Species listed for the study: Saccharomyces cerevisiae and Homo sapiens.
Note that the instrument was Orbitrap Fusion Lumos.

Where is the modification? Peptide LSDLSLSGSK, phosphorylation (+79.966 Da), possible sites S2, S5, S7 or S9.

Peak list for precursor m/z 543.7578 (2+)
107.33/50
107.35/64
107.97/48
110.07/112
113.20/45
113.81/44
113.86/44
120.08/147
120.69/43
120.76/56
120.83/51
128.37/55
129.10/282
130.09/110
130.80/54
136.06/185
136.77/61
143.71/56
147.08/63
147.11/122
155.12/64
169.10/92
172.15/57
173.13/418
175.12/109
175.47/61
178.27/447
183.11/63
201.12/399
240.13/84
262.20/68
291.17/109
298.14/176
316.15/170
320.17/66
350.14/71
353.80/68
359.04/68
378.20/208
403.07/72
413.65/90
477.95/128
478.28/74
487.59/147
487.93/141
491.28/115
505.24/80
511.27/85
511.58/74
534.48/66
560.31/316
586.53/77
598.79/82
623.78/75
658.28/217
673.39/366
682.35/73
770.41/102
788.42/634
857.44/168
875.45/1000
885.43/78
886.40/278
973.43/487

ion(s): y4 at 378.20 and y5 at 491.28 | fits: S5 | does not fit: S7. A modification at S5 accounts for b2 at 201.12, y6 at 658.28 and y8 at 886.40, whereas one at S2 does not. Looking at y3 at 291.17, y4 at 378.20 and y5 at 491.28, the match is with S5, not with S9. The modification is assigned to S5: LSDLS[+79.9663]LSGSK.

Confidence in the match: 0.98
Fragment matches:
y1 147.11
y3 291.17
y4 378.20
y5 491.28
y6 658.28
y8 886.40
y9 973.43
b2 201.12
b3 316.15
y1-H2O 129.10
y1-NH3 130.09
y6-H3PO4 560.31
y7-H3PO4 673.39
y8-H3PO4 788.42
y9-H3PO4 875.45
b2-H2O 183.11
b3-H2O 298.14
a2 173.13